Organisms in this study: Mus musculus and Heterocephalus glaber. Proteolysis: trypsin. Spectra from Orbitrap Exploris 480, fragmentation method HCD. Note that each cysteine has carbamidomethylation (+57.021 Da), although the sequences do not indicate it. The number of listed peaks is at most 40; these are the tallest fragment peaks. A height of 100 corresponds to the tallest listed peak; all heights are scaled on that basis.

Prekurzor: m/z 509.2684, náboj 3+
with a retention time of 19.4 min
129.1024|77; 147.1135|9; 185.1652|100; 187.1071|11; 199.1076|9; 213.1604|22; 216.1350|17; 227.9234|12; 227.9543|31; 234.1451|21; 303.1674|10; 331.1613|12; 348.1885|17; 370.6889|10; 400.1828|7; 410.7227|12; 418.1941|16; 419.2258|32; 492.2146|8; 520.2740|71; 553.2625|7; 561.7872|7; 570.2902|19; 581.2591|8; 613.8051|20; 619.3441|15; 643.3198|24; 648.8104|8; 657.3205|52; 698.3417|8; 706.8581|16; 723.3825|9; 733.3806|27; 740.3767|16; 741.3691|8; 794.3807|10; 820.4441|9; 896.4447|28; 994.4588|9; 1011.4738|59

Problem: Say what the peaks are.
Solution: 129.1024 -> y1-H2O; 147.1135 -> y1; 185.1652 -> a2; 187.1071 -> int VS; 213.1604 -> b2; 216.1350 -> y2-H2O; 234.1451 -> y2; 303.1674 -> int SSK; 331.1613 -> y3-NH3; 348.1885 -> y3; 418.1941 -> int SSKD; 419.2258 -> y4; 520.2740 -> y5; 570.2902 -> y10++; 613.8051 -> y11++; 619.3441 -> y6; 648.8104 -> y12-NH3++; 657.3205 -> y12++; 698.3417 -> y13-NH3++; 706.8581 -> y13++; 733.3806 -> y7; 896.4447 -> y8; 994.4588 -> y9-NH3; 1011.4738 -> y9

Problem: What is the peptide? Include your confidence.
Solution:
  IVSSKDYNVTANSK, 99%

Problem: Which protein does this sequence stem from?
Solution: L-lactate dehydrogenase (Ldha, G5AKA3, Heterocephalus glaber), residues 77 to 90; it is shared, with other genes numbering 3.

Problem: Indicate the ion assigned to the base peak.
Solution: The identity of the m/z 185.1652 peak is a2: the first 2 residues (IV), charge 1+, minus CO.

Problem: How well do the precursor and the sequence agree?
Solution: Taking 509.2667 as the calculated m/z, the error equals +3.3 ppm.